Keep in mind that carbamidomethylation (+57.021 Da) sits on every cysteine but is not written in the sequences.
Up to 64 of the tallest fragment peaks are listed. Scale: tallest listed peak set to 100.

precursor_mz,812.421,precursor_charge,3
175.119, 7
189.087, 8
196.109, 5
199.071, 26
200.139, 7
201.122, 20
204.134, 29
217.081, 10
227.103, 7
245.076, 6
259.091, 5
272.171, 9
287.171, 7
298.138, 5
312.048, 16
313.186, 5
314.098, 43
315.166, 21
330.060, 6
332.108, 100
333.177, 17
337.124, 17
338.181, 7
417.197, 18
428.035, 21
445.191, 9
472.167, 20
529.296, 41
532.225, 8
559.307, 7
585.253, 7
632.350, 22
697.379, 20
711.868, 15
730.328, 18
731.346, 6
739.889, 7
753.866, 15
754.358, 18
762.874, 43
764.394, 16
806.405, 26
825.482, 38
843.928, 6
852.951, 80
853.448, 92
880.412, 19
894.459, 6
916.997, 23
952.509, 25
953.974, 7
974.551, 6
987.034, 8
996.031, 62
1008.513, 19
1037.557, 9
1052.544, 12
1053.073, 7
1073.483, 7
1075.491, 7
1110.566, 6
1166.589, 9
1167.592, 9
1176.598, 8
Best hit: DTDISAKPEGVREPDKPAPVEGK
Match confidence: firm
Monoisotopic mass: 2434.2340 Da
Share of listed intensity explained: 68%
Cleavages seen: 14 of 22
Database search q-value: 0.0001
Observed mass: 2434.241 Da
Order not fixed by the main ion series: D1-T2, P8-E9, G10-R12, P14-D15, P17-A18, P19-V20, G22-K23
Matched peaks: {"204.134": "y(2)", "333.177": "y(3)", "529.296": "y(5)", "697.379": "y(7)", "825.482": "y(8)", "1037.557": "y(10)", "1166.589": "y(11)", "739.889": "y(14) 2+", "852.951": "y(16) 2+", "916.997": "y(17) 2+", "952.509": "y(18) 2+", "996.031": "y(19) 2+", "217.081": "b(2)", "332.108": "b(3)", "445.191": "b(4)", "532.225": "b(5)", "731.346": "b(7)", "953.974": "b(18) 2+", "315.166": "y(3)-H2O", "843.928": "y(16)-H2O 2+", "987.034": "y(19)-H2O 2+", "199.071": "b(2)-H2O", "314.098": "b(3)-H2O", "585.253": "b(6)-H2O", "189.087": "a(2)", "417.197": "a(4)", "806.405": "parent-H2O 3+", "200.139": "internal AK", "201.122": "internal IS", "227.103": "internal PE", "287.171": "internal SAK", "853.448": "y(16) 2+ iso1", "1167.592": "y(11) iso1"}

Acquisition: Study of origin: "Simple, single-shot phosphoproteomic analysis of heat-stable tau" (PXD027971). The study covers Macaca mulatta and Rattus norvegicus. Recorded for this sample: material: dorsolateral prefrontal cortex; time: 7 years of age; age group: young; extract: heat-stable fraction, TiO2 phosphopeptide enrichment. Peptides were produced with trypsin as the protease. Spectra from Q Exactive.